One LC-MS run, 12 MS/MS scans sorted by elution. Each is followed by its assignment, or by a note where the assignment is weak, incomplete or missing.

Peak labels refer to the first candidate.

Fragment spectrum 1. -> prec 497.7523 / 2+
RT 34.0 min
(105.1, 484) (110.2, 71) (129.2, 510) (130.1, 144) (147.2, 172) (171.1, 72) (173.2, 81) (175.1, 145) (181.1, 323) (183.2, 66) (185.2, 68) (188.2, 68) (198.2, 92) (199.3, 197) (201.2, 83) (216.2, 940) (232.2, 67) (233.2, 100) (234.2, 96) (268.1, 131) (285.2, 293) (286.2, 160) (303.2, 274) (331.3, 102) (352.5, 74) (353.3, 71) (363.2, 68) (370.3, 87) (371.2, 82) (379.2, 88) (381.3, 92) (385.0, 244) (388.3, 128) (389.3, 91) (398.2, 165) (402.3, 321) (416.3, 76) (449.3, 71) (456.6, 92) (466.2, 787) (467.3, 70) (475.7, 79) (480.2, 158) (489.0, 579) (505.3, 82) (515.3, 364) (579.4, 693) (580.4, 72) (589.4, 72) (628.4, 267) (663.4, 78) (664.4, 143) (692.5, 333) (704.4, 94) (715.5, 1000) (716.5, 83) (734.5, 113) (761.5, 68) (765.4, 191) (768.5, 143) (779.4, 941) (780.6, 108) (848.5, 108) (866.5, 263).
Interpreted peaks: 175.1 y_1 +R, 232.2 y_2 +G, 379.2 y_3 +M(ox), 466.2 y_4 +S, 579.4 y_5 +I, 692.5 y_6 +L, 779.4 y_7 +S, 216.2 b_2 +SQ, 303.2 b_3 +S, 416.3 b_4 +L, 449.3 y_4-NH3, 761.5 y_7-H2O, 198.2 b_2-H2O, 285.2 b_3-H2O, 398.2 b_4-H2O, 188.2 a_2, 388.3 a_4, 489.0 precursor-H2O++, 467.3 y_4 isotope, 580.4 y_5 isotope, 780.6 y_7 isotope
Candidate: SQSLISM(ox)GR
Assignment confidence: 0.99
Competing matches: none

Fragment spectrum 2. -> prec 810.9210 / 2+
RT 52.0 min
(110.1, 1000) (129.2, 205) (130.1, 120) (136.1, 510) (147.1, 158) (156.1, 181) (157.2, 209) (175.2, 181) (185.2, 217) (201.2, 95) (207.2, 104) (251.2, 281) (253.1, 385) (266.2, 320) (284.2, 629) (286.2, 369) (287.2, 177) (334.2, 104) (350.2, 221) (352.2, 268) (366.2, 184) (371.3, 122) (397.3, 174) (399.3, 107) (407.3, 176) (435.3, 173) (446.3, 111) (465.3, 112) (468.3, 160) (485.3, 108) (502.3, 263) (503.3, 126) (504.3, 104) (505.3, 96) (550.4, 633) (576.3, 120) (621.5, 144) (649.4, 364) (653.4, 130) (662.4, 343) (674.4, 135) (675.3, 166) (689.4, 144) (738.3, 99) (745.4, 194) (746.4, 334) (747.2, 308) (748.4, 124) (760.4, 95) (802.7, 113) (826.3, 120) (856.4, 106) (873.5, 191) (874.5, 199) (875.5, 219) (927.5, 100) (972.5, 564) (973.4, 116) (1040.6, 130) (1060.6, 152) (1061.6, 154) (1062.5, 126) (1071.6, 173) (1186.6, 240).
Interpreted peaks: 147.1 y_1 +K, 284.2 y_2 +H, 397.3 y_3 +I, 468.3 y_4 +A, 760.4 y_6 +EY, 875.5 y_7 +D, 972.5 y_8 +P, 1071.6 y_9 +V, 1186.6 y_10 +D, 662.4 y_11++ +H, 185.2 b_2 +AL, 435.3 b_4 +IH, 550.4 b_5 +D, 649.4 b_6 +V, 746.4 b_7 +P, 129.2 y_1-H2O, 266.2 y_2-H2O, 157.2 a_2, 407.3 a_4, 621.5 a_6, 110.1 imm. H, 136.1 imm. Y, 973.4 y_8 isotope
Candidate: ALIHDVPDEYAIHK
Assignment confidence: 0.99
Competing matches: none

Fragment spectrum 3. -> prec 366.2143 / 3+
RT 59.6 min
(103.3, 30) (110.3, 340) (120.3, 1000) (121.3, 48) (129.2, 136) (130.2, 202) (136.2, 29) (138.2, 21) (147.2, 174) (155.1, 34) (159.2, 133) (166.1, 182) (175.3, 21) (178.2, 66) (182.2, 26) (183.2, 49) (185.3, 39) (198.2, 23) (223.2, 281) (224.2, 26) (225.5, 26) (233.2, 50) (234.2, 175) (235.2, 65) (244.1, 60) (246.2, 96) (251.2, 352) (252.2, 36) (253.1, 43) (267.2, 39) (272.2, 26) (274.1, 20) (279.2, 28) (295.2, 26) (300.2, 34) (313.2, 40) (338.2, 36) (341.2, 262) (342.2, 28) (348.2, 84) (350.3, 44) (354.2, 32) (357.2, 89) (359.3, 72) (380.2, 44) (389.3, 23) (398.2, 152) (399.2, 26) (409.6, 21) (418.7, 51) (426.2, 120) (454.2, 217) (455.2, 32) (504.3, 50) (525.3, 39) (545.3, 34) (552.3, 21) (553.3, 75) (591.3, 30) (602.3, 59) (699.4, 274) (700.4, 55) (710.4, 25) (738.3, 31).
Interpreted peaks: 147.2 y_1 +K, 246.2 y_2 +V, 359.3 y_3 +L, 545.3 y_4 +W, 602.3 y_5 +G, 699.4 y_6 +P, 350.3 y_6++, 418.7 y_7++ +H, 398.2 b_3 +FLH, 552.3 b_5 +PG, 738.3 b_6 +W, 426.2 b_7++ +L, 129.2 y_1-H2O, 130.2 y_1-NH3, 380.2 b_3-H2O, 233.2 a_2, 341.2 y_3-H2O or y_6-H2O++, 110.3 imm. H, 120.3 imm. F, 159.2 imm. W, 399.2 b_3 isotope, 700.4 y_6 isotope
Candidate: FLHPGWLVK
Assignment confidence: 0.99
Competing matches: none

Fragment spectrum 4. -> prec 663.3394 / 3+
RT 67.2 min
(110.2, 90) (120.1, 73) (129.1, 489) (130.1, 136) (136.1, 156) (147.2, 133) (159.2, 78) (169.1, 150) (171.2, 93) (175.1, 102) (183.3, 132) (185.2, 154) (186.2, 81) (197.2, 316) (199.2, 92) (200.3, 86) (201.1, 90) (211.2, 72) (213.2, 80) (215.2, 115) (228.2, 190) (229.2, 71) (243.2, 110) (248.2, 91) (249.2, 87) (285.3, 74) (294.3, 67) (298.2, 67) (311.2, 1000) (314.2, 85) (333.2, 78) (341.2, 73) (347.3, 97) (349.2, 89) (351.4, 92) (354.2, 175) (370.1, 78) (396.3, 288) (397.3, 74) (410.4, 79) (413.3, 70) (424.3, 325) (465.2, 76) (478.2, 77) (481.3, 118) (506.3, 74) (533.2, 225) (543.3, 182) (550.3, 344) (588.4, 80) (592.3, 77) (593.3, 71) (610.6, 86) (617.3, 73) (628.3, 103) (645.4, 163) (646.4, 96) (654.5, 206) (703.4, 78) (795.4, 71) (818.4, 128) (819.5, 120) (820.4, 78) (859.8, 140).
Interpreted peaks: 147.2 y_1 +K, 248.2 y_2 +T, 349.2 y_3 +T, 175.1 y_3++, 533.2 y_9++, 314.2 b_3 +QGQ, 129.1 y_1-H2O, 169.1 b_2-NH3, 159.2 imm. W
Candidate: QGQPIGLGTASNDTWITTK
Assignment confidence: 0.90
Competing matches: none

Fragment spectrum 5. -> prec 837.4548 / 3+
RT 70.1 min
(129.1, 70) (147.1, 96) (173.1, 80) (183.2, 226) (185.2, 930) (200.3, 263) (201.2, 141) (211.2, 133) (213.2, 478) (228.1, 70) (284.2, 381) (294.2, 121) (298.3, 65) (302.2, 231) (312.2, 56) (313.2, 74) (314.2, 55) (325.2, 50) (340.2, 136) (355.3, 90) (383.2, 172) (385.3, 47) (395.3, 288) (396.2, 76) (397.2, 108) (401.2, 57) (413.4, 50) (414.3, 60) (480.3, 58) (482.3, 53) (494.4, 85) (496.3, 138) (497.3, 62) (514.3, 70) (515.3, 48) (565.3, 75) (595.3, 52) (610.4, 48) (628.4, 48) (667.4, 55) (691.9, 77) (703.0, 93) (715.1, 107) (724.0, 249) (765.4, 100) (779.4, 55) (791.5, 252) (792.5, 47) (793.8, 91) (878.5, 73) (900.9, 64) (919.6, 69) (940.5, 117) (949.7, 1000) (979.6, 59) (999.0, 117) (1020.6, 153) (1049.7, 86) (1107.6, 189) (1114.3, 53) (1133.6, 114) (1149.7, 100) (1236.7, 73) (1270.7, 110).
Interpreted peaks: 147.1 y_1 +K, 294.2 y_2 +F, 395.3 y_3 +T, 494.4 y_4 +V, 565.3 y_5 +A, 791.5 y_7 +PE, 919.6 y_8 +Q, 1020.6 y_9 +T, 1133.6 y_10 +L, 1270.7 y_11 +H, 793.8 y_14++ +TTL, 900.9 y_16++ +SQ, 949.7 y_17++ +P, 999.0 y_18++ +V, 1114.3 y_20++ +ET, 1149.7 y_21++ +A, 213.2 b_2 +VI, 284.2 b_3 +A, 413.4 b_4 +E, 514.3 b_5 +T, 129.1 y_1-H2O, 940.5 y_17-H2O++, 496.3 b_5-H2O, 595.3 b_6-H2O, 779.4 b_8-H2O, 185.2 a_2, 385.3 a_4, 1049.7 y_19++ or b_20-H2O++, 497.3 b_5-H2O isotope, 792.5 y_7 isotope
Candidate: VIAETVPSQTTLHLTQPEAVTFK
Assignment confidence: 0.99
Competing matches: none

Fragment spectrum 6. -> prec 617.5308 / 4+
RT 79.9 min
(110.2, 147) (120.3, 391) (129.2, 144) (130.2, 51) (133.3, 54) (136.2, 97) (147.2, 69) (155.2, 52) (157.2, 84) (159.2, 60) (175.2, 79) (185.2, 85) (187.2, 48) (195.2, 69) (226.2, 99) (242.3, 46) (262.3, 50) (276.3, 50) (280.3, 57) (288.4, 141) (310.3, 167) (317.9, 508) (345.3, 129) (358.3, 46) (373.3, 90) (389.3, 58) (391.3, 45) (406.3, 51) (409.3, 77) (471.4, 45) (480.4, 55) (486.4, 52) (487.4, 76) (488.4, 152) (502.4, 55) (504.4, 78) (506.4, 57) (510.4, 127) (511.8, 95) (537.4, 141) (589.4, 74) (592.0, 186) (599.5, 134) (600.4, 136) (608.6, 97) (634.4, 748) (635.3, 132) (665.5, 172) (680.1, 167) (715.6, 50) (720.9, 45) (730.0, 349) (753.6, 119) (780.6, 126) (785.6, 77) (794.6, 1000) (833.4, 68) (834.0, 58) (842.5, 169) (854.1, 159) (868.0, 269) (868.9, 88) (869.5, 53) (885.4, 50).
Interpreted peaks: 147.2 y_1 +K, 262.3 y_2 +D, 409.3 y_3 +F, 480.4 y_4 +A, 537.4 y_5 +G, 634.4 y_6 +P, 317.9 y_6++, 195.2 b_2 +HG, 310.3 b_3 +D, 510.4 b_9++, 592.0 b_10++ +Y, 665.5 b_11++ +F, 730.0 b_12++ +E, 794.6 b_13++ +E, 868.0 b_14++ +F, 129.2 y_1-H2O, 391.3 y_3-H2O, 110.2 imm. H, 120.3 imm. F, 136.2 imm. Y, 635.3 y_6 isotope
Candidate: HGDPTLTC(cam)HYFEEFVPGAFDK
Assignment confidence: 0.99
Competing matches: none

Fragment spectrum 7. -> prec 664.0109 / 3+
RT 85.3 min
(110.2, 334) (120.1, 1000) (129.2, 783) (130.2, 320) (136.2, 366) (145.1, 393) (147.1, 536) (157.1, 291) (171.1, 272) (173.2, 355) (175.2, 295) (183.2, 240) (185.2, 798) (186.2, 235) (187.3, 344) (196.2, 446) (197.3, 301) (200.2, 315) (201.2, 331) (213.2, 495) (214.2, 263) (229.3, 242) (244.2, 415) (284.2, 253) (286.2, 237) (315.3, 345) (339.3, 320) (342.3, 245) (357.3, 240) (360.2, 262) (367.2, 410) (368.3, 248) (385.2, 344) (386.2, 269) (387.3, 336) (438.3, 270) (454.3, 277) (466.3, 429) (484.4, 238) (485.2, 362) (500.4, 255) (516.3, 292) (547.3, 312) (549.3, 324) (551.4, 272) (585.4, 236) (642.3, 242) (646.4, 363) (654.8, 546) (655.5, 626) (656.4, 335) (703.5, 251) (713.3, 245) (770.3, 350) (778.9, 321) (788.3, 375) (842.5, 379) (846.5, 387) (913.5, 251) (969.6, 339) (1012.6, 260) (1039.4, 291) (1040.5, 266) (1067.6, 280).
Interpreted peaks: 147.1 y_1 +K, 173.2 b_2 +AT, 286.2 b_3 +L, 788.3 b_14++, 438.3 b_5-H2O, 913.5 b_17-H2O++, 145.1 a_2, 200.2 y_2-H2O or b_4++, 120.1 imm. F, 136.2 imm. Y
Candidate: ATLIGDYEYTKGFDVVAK
Assignment confidence: 0.65
Competing matches: WIREQGWETEKFPGVK 0.05
Another sequence also explains some of the peaks.

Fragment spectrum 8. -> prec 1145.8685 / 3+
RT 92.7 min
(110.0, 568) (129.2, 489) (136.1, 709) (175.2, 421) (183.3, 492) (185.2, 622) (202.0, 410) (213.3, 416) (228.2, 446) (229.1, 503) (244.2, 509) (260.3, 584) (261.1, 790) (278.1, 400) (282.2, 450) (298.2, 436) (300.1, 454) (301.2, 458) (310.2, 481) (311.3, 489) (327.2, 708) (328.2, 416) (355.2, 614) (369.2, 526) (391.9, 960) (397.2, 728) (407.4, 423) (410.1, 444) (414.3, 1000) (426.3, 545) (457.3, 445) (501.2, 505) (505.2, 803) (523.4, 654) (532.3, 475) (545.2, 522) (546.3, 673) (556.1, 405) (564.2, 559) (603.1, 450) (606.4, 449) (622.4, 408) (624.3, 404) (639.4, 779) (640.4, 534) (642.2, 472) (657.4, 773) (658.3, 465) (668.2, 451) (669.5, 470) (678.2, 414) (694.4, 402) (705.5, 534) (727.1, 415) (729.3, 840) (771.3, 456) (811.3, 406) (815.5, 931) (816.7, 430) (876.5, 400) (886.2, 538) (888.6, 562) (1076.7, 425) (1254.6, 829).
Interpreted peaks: 175.2 y_1 +R, 603.1 y_5, 888.6 y_16++, 185.2 b_2 +SP, 300.1 b_3 +D, 414.3 b_4 +N, 501.2 b_5 +S, 729.3 b_7 +LD, 876.5 b_8 +F, 1254.6 y_11 or b_23++, 110.0 imm. H
Candidate: SPDNSLDFGTGFDC(cam)FSPLSHPDNVILTAQQR
Assignment confidence: 0.90
Competing matches: none

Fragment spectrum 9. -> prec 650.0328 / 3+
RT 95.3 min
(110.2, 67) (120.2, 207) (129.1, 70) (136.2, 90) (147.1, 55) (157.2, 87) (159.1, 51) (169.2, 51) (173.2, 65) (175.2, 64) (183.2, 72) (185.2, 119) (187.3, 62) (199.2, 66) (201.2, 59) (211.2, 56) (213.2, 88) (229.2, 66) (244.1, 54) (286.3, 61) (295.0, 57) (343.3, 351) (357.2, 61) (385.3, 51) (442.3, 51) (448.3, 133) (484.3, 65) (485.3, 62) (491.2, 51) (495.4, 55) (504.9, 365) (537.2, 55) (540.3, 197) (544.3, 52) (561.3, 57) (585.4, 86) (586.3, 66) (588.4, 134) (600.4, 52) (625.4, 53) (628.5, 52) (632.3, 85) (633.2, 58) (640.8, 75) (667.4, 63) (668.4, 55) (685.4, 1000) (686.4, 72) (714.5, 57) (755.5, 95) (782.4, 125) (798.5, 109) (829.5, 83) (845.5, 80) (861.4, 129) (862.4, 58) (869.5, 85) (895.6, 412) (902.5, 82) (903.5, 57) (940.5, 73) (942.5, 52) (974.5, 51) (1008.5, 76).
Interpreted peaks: 175.2 y_1 +R, 491.2 y_4 +STQ, 588.4 y_5 +P, 685.4 y_6 +P, 343.3 y_6++, 798.5 y_7 +L, 869.5 y_8 +A, 940.5 y_9 +A, 169.2 b_2 +AP, 782.4 b_8, 895.6 b_9 +I, 448.3 b_9++, 1008.5 b_10 +I, 504.9 b_10++, 540.3 b_11++ +A, 632.3 b_13++ +AL, 157.2 y_1-H2O, 667.4 y_6-H2O, 625.4 a_7, 686.4 y_6 isotope
Candidate: APAQVVSEIIAALPPSTQR
Assignment confidence: 0.99
Competing matches: none

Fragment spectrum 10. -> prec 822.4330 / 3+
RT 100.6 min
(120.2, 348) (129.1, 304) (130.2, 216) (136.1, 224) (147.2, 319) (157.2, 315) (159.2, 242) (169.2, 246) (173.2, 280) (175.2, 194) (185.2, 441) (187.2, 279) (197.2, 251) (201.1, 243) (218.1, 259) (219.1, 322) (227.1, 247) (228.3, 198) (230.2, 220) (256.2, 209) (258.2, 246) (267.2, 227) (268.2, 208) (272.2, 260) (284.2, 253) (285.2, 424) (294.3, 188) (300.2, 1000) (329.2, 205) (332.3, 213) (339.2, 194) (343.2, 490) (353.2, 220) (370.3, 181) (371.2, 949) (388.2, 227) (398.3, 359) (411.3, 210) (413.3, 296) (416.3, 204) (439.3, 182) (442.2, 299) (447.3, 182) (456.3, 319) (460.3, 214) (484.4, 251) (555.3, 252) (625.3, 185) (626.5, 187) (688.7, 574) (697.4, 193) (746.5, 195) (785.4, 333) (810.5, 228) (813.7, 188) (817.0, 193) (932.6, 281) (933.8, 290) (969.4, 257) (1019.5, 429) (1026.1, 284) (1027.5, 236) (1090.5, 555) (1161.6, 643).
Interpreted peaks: 147.2 y_1 +K, 218.1 y_2 +A, 460.3 y_4 +IE, 688.7 y_12++, 810.5 y_14++ +ED, 933.8 y_16++ +FV, 969.4 y_17++ +A, 416.3 b_5, 1090.5 b_11, 129.1 y_1-H2O, 201.1 y_2-NH3, 329.2 y_3-H2O, 442.2 y_4-H2O, 555.3 y_5-H2O, 285.2 b_4-H2O, 398.3 b_5-H2O, 388.2 a_5, 120.2 imm. F, 136.1 imm. Y
Candidate: GGSTIIAFVEDPDGYKIELIEAK
Assignment confidence: 0.90
Competing matches: none

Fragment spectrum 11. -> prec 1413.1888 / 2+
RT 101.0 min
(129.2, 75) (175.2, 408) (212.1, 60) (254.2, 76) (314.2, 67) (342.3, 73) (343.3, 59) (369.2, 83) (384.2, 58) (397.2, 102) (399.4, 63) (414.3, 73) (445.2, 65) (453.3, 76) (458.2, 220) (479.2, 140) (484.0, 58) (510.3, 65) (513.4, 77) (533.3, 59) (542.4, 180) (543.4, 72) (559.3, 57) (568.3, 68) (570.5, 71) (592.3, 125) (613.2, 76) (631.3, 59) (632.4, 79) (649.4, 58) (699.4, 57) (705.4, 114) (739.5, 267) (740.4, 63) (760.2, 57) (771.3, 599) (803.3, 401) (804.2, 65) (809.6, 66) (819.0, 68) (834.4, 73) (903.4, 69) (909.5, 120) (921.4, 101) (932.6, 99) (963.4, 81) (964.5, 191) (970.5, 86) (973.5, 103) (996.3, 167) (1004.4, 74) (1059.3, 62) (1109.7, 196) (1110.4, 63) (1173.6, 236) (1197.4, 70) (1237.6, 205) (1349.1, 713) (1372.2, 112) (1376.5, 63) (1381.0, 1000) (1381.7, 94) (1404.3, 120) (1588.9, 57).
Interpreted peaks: 175.2 y_1 +R, 649.4 y_5, 1237.6 y_10, 803.3 y_13++ +RPD, 479.2 b_4, 592.3 b_5 +L, 705.4 b_6 +L, 834.4 b_7 +E, 921.4 b_8 +S, 384.2 y_3-NH3, 631.3 y_5-H2O, 632.4 y_5-NH3, 903.4 b_8-H2O, 1404.3 precursor-H2O++
Candidate: DYAELLESIADRPDAEM(ox)LQTM(ox)LLR
Assignment confidence: 0.90
Competing matches: none

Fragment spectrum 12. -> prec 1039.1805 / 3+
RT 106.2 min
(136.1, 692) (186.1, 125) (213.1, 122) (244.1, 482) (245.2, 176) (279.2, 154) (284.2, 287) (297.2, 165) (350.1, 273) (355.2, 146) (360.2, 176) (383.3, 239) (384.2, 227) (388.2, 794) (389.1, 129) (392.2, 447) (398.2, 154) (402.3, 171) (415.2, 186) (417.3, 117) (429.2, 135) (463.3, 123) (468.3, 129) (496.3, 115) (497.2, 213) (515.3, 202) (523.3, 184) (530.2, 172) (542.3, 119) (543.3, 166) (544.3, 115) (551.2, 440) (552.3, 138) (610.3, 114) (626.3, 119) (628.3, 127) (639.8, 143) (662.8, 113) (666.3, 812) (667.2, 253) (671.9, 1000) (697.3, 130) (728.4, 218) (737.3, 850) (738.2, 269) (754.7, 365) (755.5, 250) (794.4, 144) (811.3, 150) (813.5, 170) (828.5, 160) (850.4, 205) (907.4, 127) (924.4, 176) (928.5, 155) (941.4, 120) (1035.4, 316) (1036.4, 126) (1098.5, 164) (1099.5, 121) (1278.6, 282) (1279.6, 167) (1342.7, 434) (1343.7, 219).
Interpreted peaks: 244.1 y_2 +PK, 402.3 y_4 +GT, 515.3 y_5 +I, 628.3 y_6 +I, 813.5 y_8 +NA, 928.5 y_9 +D, 1098.5 y_11 +GL, 1342.7 y_13 +PM(ox), 671.9 y_13++, 728.4 y_14++ +L, 388.2 b_3 +(pyro)-QYL, 551.2 b_4 +Y, 666.3 b_5 +D, 737.3 b_6 +A, 850.4 b_7 +I, 1035.4 b_9 +NA, 1278.6 b_11 +EN, 610.3 y_6-H2O, 360.2 a_3, 523.3 a_4, 136.1 imm. Y, 389.1 b_3 isotope, 552.3 b_4 isotope, 667.2 b_5 isotope, 738.2 b_6 isotope, 1036.4 b_9 isotope, 1099.5 y_11 isotope, 1279.6 b_11 isotope, 1343.7 y_13 isotope
Candidate: (pyro)-QYLYDAINAENPDAVLPM(ox)GLDNAIIGTPK
Assignment confidence: 0.99
Competing matches: none

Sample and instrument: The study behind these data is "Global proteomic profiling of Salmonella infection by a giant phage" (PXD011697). In terms of species, the sample is from Salmonella phage SPN3US. Sample details: material: cells; medium: M9CA medium with glucose. Peptides were generated by digestion with trypsin. The instrument used was Orbitrap Fusion Lumos. Low-resolution MS/MS; allow 0.5 m/z on fragment masses.